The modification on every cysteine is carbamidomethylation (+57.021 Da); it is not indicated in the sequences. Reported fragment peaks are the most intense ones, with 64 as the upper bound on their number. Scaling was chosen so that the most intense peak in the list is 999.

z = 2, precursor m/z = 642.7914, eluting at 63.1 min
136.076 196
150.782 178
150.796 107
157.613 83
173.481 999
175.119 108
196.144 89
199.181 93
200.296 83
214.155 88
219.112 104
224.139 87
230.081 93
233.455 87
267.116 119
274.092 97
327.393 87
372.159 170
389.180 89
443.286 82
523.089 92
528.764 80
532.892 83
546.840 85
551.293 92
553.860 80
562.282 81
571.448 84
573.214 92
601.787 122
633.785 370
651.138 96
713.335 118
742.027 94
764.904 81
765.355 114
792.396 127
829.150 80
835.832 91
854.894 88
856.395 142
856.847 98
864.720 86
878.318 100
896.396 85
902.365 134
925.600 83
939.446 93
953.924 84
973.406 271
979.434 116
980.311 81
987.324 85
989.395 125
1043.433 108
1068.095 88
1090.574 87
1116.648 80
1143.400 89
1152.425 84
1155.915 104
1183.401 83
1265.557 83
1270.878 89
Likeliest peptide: QLM[Oxidation]MSMAEATR
ID confidence: highly likely
Not ruled out: none in contention
PTMs: oxidation on M3
Formula: C50H89N15O18S3
Calculated mass: 1283.5672 Da
Precursor mass error: +0.8 ppm
Intensity explained: 16%
Precursor neutral mass: 1283.568 Da
Fragment annotation: {"parent-18^2": 633.79, "b3-17": 372.16, "y9-64": 979.43, "y7": 765.36, "y1": 175.12, "y9": 1043.43, "a2": 214.16, "b2-18": 224.14, "y8": 896.40}

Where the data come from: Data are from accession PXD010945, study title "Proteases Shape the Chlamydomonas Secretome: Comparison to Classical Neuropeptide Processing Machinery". This sample is of Chlamydomonas reinhardtii origin. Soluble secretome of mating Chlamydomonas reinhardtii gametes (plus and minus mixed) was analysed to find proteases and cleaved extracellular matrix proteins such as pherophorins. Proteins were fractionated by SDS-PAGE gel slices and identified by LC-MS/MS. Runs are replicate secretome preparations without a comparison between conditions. The sample: material: soluble secretome of mating gametes; extract: SDS-PAGE gel slice, tryptic digest. Peptides were generated by digestion with trypsin. Instrument used: Orbitrap Fusion. Fragmentation used: HCD.